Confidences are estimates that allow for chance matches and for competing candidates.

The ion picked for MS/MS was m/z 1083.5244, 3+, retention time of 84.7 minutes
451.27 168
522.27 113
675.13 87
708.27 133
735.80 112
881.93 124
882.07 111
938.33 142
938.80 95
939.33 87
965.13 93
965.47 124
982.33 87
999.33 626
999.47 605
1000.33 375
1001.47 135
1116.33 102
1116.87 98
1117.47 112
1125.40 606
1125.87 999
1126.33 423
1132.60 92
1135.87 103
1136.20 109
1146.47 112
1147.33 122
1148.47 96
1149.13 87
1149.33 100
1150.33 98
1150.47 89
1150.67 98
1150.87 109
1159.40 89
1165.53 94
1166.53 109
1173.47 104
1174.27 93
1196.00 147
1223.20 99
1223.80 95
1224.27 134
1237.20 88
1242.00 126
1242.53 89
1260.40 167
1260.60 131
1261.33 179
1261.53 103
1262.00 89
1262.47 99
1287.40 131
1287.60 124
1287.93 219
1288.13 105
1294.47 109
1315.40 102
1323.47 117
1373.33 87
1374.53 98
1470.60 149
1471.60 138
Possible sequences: {"[+304.2071]-FNK[+100.0160]DQQSAFYEILNM[+15.9949]PNLNEEQR": "85%", "none of these": "15%"}
Modifications: a TMTpro tag on the N-terminus, succinylation on K3 and oxidation on M15
Elemental formula: C135[13C]7H215N35[15N]2O48S
Calculated mass: 3247.5416 Da
Precursor error: +3.0 ppm
Matched intensity: 32%
Bond coverage: 9 of 22
Protein: Immunoglobulin G-binding protein A (spa, P38507)
Location: 100-122
Protein's organism: Staphylococcus aureus
Precursor neutral mass: 3247.551 Da
Peak labels:
b15 2+: 1125.87
y8: 999.33
y10: 1260.40
b9: 1470.60
b12 2+: 938.33
b9 isotope: 1471.60
b18 2+: 1287.40
b11 2+: 881.93
b8: 1323.47
y9: 1146.47
b9 2+: 735.80
b6: 1165.53
y10-H2O: 1242.53
y8-NH3: 982.33
y11: 1373.33
y5: 675.13

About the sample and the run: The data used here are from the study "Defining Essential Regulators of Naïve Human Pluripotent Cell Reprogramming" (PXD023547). This one is from Homo sapiens. The sample: material: pluripotent stem cell chromatin; extract: anti-PCGF3+5 chromatin immunoprecipitation (RIME). Digested with trypsin. Spectra were recorded on Orbitrap Fusion Lumos using CID fragmentation. Fragment tolerance: 0.5 m/z.